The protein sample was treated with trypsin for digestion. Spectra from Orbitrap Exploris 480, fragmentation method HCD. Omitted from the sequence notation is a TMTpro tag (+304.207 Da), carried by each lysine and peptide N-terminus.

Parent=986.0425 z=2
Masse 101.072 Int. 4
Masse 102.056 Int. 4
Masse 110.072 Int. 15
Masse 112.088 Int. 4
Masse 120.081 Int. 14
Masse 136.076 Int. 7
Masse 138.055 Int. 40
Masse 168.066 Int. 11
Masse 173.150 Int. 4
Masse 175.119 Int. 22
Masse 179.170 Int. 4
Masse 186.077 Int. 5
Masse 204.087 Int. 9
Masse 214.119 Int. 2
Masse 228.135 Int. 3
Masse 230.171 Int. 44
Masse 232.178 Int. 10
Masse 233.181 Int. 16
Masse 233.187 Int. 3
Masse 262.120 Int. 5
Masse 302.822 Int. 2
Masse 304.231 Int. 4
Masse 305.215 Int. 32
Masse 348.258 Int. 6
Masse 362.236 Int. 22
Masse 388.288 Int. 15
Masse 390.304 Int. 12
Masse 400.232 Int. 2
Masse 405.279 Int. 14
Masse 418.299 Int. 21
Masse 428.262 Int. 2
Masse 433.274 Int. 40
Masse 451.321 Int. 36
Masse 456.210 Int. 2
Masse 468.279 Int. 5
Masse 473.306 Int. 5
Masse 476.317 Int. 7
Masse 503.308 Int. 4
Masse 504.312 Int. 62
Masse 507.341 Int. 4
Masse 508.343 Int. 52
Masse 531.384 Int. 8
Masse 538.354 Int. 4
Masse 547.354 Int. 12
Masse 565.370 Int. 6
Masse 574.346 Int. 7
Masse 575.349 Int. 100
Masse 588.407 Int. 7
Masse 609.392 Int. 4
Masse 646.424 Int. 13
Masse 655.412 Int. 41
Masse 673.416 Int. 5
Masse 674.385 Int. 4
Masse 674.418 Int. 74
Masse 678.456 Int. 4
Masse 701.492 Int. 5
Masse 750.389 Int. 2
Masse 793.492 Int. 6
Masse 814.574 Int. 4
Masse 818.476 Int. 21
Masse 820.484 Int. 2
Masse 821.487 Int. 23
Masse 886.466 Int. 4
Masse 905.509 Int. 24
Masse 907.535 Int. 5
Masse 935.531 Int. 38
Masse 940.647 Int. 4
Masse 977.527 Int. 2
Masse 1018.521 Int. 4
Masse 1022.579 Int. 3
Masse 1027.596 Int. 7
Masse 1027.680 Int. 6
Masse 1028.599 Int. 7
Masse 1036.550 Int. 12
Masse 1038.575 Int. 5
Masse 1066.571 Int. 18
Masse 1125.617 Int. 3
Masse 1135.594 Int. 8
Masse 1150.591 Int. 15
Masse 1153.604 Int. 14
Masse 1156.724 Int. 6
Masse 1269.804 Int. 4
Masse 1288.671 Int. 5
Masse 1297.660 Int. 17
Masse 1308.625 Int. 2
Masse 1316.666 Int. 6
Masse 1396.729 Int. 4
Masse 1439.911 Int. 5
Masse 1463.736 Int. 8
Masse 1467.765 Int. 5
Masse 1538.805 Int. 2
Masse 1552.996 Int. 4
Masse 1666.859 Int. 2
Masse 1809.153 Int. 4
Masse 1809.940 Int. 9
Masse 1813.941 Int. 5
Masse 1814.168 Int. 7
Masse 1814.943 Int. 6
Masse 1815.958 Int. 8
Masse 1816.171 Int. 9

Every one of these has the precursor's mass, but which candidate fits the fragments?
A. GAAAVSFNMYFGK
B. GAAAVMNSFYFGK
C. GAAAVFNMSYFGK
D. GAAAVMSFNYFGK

Best fit: C
b and y ions matched: 17 for A, 16 for B, 22 for C and 16 for D.

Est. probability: 99%
Labelled peaks: 120.08 -> Imm-F; 136.08 -> Imm-Y; 214.12 -> internal AAA; 262.12 -> internal FN; 305.22 -> tag ion; 362.24 -> b1+; 405.28 -> a2+; 433.27 -> b2+; 451.32 -> y1+; 476.32 -> a3+; 504.31 -> b3+; 508.34 -> y2+; 547.35 -> a4+; 575.35 -> b4+; 646.42 -> a5+; 655.41 -> y3+; 674.42 -> b5+; 793.49 -> a6+; 818.48 -> y4+; 821.49 -> b6+; 905.51 -> y5+; 907.54 -> a7+; 935.53 -> b7+; 977.53 -> parent-NH3++; 1036.55 -> y6+; 1038.58 -> a8+; 1066.57 -> b8+; 1135.59 -> b9-H2O+; 1150.59 -> y7+; 1153.60 -> b9+; 1288.67 -> a10+; 1297.66 -> y8+; 1316.67 -> b10+; 1396.73 -> y9+; 1463.74 -> b11+; 1467.77 -> y10+; 1538.81 -> y11+